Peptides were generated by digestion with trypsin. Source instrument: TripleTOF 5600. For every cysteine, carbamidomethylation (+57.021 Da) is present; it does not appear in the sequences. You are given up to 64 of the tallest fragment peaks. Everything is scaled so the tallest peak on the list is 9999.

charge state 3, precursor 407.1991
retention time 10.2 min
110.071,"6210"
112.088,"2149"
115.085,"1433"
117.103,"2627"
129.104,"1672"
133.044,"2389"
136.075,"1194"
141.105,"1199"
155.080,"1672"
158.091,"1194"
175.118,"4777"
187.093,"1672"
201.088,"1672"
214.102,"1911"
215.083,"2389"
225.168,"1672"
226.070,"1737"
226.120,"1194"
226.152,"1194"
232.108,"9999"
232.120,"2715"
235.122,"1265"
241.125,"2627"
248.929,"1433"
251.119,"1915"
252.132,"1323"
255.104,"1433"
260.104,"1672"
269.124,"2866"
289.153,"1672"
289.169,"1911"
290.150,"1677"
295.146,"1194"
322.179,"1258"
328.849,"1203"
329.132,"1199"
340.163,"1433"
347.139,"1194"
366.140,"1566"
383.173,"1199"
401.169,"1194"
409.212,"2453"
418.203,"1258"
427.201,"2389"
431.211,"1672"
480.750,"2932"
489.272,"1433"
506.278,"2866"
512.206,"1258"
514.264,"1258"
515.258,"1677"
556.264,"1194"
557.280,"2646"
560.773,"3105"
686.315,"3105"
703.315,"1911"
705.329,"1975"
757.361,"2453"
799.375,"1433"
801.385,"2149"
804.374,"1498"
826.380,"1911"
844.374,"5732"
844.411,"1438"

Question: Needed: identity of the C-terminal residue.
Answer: Arginine (R)

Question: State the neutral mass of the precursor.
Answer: 1218.575 Da, which is the difference m/z − 1.00728 multiplied by 3.

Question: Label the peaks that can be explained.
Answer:
ion	m/z
imm C(cam)	133.044
y1-NH3	158.091
y1	175.118
a2	232.108
b2	260.104
int(CVS)	347.139
y3	418.203
y7++	431.211
y8++	480.750
y4-NH3	557.280
y9++	560.773
y5-NH3	686.315
y6-NH3	757.361
y7-NH3	844.374

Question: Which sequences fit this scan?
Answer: VCVSAERENR (0.99)

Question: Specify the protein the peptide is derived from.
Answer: Outer dense fiber protein 1 (Odf1, Q61999), residues 134 to 143.